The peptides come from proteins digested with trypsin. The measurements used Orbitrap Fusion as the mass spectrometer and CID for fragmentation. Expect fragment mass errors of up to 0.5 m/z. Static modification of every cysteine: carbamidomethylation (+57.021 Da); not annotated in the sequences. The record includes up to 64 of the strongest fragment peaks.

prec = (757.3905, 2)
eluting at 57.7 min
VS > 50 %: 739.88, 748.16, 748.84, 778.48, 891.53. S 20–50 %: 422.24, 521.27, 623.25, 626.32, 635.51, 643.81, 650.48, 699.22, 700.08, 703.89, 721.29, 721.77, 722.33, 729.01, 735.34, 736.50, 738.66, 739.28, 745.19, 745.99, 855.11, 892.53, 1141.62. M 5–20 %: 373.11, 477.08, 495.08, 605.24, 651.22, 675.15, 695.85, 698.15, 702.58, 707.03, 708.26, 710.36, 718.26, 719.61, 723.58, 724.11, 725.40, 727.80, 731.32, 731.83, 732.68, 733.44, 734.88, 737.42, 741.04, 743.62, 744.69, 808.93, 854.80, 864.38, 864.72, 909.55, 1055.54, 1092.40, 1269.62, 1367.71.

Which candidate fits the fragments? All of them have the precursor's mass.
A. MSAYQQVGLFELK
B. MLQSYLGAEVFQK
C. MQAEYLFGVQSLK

The answer is MLQSYLGAEVFQK, option B. Looking at matched b and y ions, we get 1 for A, 15 for B and 5 for C.

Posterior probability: 99%
Annotated peaks: 373.11 = b3, 422.24 = y3, 521.27 = y4, 605.24 = b5-H2O, 623.25 = b5, 635.51 = y11++, 650.48 = y5, 721.29 = y6, 736.50 = b6, 737.42 = b6 isotope, 748.84 = precursor-H2O++, 778.48 = y7, 864.38 = b8, 891.53 = y8, 892.53 = y8 isotope, 1092.40 = b10, 1141.62 = y10, 1269.62 = y11, 1367.71 = b12